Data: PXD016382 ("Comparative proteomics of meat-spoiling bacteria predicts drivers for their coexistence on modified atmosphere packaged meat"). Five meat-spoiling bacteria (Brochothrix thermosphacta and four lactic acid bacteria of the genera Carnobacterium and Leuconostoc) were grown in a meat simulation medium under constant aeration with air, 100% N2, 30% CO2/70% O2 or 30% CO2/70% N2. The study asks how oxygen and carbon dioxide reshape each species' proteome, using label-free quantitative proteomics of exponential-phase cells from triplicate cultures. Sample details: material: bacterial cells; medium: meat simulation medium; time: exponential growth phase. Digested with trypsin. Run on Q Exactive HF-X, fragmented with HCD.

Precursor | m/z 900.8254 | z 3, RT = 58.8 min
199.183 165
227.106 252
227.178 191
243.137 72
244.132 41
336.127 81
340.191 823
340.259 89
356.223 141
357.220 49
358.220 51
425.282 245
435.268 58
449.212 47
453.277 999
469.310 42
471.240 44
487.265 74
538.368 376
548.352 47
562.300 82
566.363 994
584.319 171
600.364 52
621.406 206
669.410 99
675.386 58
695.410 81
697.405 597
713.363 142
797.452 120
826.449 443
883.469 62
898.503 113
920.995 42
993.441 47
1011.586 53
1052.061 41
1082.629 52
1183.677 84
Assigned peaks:
y6 797.45
y7 +T 898.50
y8 +I 1011.59
y9 +A 1082.63
y10 +T 1183.68
y16²⁺ 921.00
y18²⁺ +YV 1052.06
b2 +II 227.18
b3 +E 356.22
b4 +L 469.31
a2 199.18
Peptide candidates:
  IIELEYVEEGTQITAITPQHFIR, fairly high
Chemical formula: C123H194N30O38; Matched intensity: 14%; Precursor neutral mass: 2699.454 Da; Residues whose order the peaks leave open: Y6-V7, E8-I13, P18-R23